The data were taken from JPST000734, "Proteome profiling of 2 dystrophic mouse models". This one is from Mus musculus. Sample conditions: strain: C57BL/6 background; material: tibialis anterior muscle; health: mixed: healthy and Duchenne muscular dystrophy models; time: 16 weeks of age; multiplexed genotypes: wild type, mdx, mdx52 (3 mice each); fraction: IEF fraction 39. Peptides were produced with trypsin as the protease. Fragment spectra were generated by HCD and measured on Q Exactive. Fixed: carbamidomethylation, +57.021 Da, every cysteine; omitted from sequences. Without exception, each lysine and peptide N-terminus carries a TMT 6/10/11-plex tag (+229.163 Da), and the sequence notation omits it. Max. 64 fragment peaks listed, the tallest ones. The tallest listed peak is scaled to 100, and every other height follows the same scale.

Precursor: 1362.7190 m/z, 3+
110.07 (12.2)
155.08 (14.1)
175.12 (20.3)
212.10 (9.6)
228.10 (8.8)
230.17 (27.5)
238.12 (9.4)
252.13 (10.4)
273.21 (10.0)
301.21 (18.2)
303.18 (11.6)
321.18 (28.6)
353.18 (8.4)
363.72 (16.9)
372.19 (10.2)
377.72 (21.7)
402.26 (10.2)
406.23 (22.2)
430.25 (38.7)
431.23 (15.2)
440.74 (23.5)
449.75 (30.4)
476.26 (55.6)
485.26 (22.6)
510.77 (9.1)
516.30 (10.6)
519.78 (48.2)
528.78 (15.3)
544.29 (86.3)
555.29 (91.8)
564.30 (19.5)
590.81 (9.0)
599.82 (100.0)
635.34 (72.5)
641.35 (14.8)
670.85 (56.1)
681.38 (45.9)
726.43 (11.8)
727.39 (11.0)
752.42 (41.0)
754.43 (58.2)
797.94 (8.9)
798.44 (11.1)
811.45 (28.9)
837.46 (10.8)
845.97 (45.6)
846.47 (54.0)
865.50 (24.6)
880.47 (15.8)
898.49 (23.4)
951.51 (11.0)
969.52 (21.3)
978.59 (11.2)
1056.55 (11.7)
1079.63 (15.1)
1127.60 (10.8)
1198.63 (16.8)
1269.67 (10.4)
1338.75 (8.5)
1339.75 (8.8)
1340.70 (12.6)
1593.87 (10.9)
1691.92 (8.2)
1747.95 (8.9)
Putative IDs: {"AENPLGSASAAAALVVDSDAEVAGPPGTSTATLLAHLQQR": "firm, 99%"}
Calculated monoisotopic mass: 4085.1232 Da
Matched intensity: 53%
Bonds covered: 25 of 39
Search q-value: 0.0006
Protein match: Obscurin (Obscn, A2AAJ9)
Measured neutral mass: 4085.135 Da
Fragment annotation:
110.07 (12.2) <immonium H>
155.08 (14.1) <internal GP>
175.12 (20.3) <y1>
212.10 (9.6) <internal NP>
228.10 (8.8) <unassigned>
230.17 (27.5) <intact tag>
238.12 (9.4) <unassigned>
252.13 (10.4) <internal GPP>
273.21 (10.0) <a1>
301.21 (18.2) <b1>
303.18 (11.6) <y2>
321.18 (28.6) <unassigned>
353.18 (8.4) <internal PPGT>
363.72 (16.9) <unassigned>
372.19 (10.2) <unassigned>
377.72 (21.7) <unassigned>
402.26 (10.2) <a2>
406.23 (22.2) <unassigned>
430.25 (38.7) <b2>
431.23 (15.2) <y3>
440.74 (23.5) <unassigned>
449.75 (30.4) <unassigned>
476.26 (55.6) <unassigned>
485.26 (22.6) <unassigned>
510.77 (9.1) <unassigned>
516.30 (10.6) <a3>
519.78 (48.2) <unassigned>
528.78 (15.3) <unassigned>
544.29 (86.3) <b3>
555.29 (91.8) <unassigned>
564.30 (19.5) <unassigned>
590.81 (9.0) <unassigned>
599.82 (100.0) <unassigned>
635.34 (72.5) <unassigned>
641.35 (14.8) <b4>
670.85 (56.1) <unassigned>
681.38 (45.9) <y5>
726.43 (11.8) <a5>
727.39 (11.0) <unassigned>
752.42 (41.0) <y6>
754.43 (58.2) <b5>
797.94 (8.9) <unassigned>
798.44 (11.1) <unassigned>
811.45 (28.9) <b6>
837.46 (10.8) <unassigned>
845.97 (45.6) <y16 2+>
846.47 (54.0) <y16 2+ iso1>
865.50 (24.6) <y7>
880.47 (15.8) <b7-H2O>
898.49 (23.4) <b7>
951.51 (11.0) <b8-H2O>
969.52 (21.3) <b8>
978.59 (11.2) <y8>
1056.55 (11.7) <b9>
1079.63 (15.1) <y9>
1127.60 (10.8) <b10>
1198.63 (16.8) <b11>
1269.67 (10.4) <b12>
1338.75 (8.5) <y12>
1339.75 (8.8) <y12 iso1>
1340.70 (12.6) <b13>
1593.87 (10.9) <y15>
1691.92 (8.2) <unassigned>
1747.95 (8.9) <y17>